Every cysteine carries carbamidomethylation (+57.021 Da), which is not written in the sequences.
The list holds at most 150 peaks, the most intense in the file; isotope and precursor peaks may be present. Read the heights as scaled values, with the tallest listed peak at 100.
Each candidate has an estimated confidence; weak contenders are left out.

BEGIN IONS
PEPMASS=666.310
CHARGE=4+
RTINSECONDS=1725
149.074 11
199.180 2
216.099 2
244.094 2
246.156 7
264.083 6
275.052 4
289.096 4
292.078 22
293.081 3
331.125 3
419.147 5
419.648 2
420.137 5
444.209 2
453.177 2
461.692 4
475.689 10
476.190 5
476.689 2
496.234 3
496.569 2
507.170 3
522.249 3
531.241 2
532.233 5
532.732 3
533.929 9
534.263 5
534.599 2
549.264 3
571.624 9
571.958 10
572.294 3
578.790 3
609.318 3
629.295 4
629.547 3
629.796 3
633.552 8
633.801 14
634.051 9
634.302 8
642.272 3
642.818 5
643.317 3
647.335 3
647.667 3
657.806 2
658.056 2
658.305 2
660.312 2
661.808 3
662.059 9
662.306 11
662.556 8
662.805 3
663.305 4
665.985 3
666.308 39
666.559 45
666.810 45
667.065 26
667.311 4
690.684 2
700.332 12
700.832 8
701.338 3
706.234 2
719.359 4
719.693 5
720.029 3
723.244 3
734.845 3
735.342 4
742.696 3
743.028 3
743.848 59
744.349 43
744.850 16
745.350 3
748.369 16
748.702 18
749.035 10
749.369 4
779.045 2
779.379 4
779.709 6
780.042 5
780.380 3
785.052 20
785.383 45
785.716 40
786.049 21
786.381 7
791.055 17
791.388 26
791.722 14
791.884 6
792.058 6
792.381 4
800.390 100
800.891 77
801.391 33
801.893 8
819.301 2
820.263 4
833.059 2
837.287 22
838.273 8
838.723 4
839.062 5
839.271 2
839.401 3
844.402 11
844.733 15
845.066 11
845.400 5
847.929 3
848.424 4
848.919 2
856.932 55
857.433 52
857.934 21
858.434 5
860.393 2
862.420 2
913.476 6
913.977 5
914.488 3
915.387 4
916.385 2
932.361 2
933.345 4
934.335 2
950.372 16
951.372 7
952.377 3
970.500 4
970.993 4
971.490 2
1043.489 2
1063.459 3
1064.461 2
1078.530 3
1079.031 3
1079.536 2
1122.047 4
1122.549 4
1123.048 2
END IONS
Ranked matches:
* MCQSSENIILSDQIKDHNSSEAR - almost certain, 99%
Molecular formula: C106H176N34O42S2
Calculated monoisotopic mass: 2661.2123 Da
Intensity explained: 80%
Bond coverage: 16 of 22
Measured neutral mass: 2661.211 Da
Residues the ladder does not order: S5-E6, D16-N18, S19-E21, A22-R23
Peak identities: y2 (246.16); y5 (549.26); y8 (915.39); y9 (1043.49); y9++ (522.25); y10++ (578.79); y11++ (642.82); y12++ (700.33); y13++ (743.85); y13+++ (496.23); y14++ (800.39); y14+++ (533.93); y15++ (856.93); y15+++ (571.62); y16++ (913.48); y16+++ (609.32); y17++ (970.50); y17+++ (647.34); y19++ (1078.53); y19+++ (719.36); y20++ (1122.05); y20+++ (748.37); y21+++ (791.06); y22+++ (844.40); y22++++ (633.55); b2 (292.08); b3 (420.14); b4 (507.17); b6 (723.24); b7 (837.29); b8 (950.37); b9 (1063.46); y5-NH3 (532.23); y13-H2O++ (734.85); y13-NH3++ (735.34); y15-H2O++ (847.93); y15-NH3++ (848.42); b7-NH3 (820.26); b8-H2O (932.36); b8-NH3 (933.35); a2 (264.08); parent-H2O++++ (661.81); parent-NH3++++ (662.06); parent++++ (666.31); internal QS (216.10); internal EN (244.09); internal CQ (289.10); internal SEN (331.13); internal SENI (444.21); b2 iso1 (293.08); y13+++ iso1 (496.57); y14+++ iso1 (534.26); y14+++ iso2 (534.60); y15+++ iso1 (571.96); y15+++ iso2 (572.29); y22++++ iso1 (633.80); y22++++ iso2 (634.05); y22++++ iso3 (634.30); y11++ iso1 (643.32); y17+++ iso1 (647.67); parent-NH3++++ iso1 (662.31); parent-NH3++++ iso2 (662.56); parent-NH3++++ iso3 (662.81); parent++++ iso1 (666.56); parent++++ iso2 (666.81); parent++++ iso3 (667.07); y12++ iso1 (700.83); y12++ iso2 (701.34); y19+++ iso1 (719.69); y19+++ iso2 (720.03); y13++ iso1 (744.35); y13++ iso2 (744.85); y13++ iso3 (745.35); y20+++ iso1 (748.70); y20+++ iso2 (749.04); y20+++ iso3 (749.37); y21+++ iso1 (791.39); y21+++ iso2 (791.72); y21+++ iso3 (792.06); y14++ iso1 (800.89); y14++ iso2 (801.39); y14++ iso3 (801.89); y22+++ iso1 (844.73); y22+++ iso2 (845.07); y22+++ iso3 (845.40); y15-NH3++ iso1 (848.92); y15++ iso1 (857.43); y15++ iso2 (857.93); y15++ iso3 (858.43); y16++ iso1 (913.98); y8 iso1 (916.39); b8 iso1 (951.37); b8 iso2 (952.38); y17++ iso1 (970.99); y17++ iso2 (971.49); b9 iso1 (1064.46); y19++ iso1 (1079.03); y19++ iso2 (1079.54); y20++ iso1 (1122.55); y20++ iso2 (1123.05)

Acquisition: Recorded for this sample: run type: standard. Acquired with HCD fragmentation. These are synthetic peptides, not a digest.